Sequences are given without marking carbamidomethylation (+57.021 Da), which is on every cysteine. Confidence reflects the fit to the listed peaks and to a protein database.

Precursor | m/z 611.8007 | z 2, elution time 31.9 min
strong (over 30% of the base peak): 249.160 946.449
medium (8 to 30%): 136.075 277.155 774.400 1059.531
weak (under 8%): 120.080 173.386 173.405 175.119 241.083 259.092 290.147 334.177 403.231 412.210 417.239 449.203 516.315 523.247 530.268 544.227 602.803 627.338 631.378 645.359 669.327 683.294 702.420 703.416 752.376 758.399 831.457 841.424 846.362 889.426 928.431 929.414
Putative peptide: YLGDEELIDR (0.99)
Modified residues: none | Chemical formula: C53H83N13O20 | Calculated mass: 1221.5877 Da | Bonds covered: 9 of 9 | Source protein: 3-mercaptopyruvate sulfurtransferase (sseA, A0A0D8FQA2) | Position in protein: 176-185 | Precursor neutral mass: 1221.587 Da
Interpreted peaks: 136.08 Y immonium, 175.12 y1, 241.08 internal EE-H2O, 249.16 a2, 259.09 internal EE, 277.16 b2, 290.15 y2, 334.18 b3, 403.23 y3, 449.20 b4, 516.32 y4, 530.27 y9 2+, 602.80 parent-H2O 2+, 645.36 y5, 774.40 y6, 889.43 y7, 928.43 y8-H2O, 929.41 y8-NH3, 946.45 y8, 1059.53 y9

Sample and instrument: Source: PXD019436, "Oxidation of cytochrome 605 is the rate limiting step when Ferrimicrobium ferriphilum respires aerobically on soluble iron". The sample comes from Ferrimicrobium acidiphilum DSM 19497. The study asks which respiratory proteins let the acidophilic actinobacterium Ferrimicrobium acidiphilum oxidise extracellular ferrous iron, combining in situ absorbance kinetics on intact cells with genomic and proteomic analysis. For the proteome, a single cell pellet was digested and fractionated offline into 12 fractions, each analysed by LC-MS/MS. Experimental condition: run type: fraction series; strain: DSM 19497; material: cells; fraction: basic reverse phase fraction 03. Proteins were cut into peptides with trypsin. Precursors were fragmented using HCD; instrument: Orbitrap Fusion.